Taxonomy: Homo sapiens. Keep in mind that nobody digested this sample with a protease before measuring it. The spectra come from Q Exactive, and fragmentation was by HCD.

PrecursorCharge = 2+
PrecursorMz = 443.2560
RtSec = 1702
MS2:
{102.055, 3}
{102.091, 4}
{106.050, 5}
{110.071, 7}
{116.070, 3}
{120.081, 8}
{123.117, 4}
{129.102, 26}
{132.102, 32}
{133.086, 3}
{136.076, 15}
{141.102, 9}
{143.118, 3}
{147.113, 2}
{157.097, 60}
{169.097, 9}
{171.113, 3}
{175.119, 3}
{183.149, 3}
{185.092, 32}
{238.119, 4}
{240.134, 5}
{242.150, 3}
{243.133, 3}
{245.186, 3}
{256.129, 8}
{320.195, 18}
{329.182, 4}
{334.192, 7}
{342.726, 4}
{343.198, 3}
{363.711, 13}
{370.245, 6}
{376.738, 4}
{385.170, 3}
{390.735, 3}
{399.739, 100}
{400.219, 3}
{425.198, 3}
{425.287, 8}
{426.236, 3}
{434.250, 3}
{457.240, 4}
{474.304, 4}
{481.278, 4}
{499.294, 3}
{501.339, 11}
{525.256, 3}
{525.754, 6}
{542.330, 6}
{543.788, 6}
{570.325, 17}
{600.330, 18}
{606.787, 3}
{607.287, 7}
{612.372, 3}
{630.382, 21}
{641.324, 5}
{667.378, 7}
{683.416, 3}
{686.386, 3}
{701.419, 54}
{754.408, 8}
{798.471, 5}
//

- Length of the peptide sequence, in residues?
  A total of 9 residues.

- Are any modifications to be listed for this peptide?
  Modifications to report: none.

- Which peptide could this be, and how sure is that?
  SPAEKAGLL, probability 0.99

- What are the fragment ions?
  imm E 102.055
y1 132.102
PA-CO internal 141.102
GL-CO internal 143.118
a2 157.097
PA internal 169.097
GL internal 171.113
b2 185.092
b3-H2O 238.119
AGL internal 242.150
y2 245.186
b3 256.129
AEK internal 329.182
KAGL internal 370.245
b4 385.170
y8-H2O 2+ 390.735
y8 2+ 399.739
AEKA internal 400.219
PAEK internal 426.236
precursor-H2O 2+ 434.250
y5 501.339
y6-H2O 612.372
y6 630.382
b7 641.324
y7 701.419
b8 754.408
y8 798.471

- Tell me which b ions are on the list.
  b2, b3, b4, b7 and b8.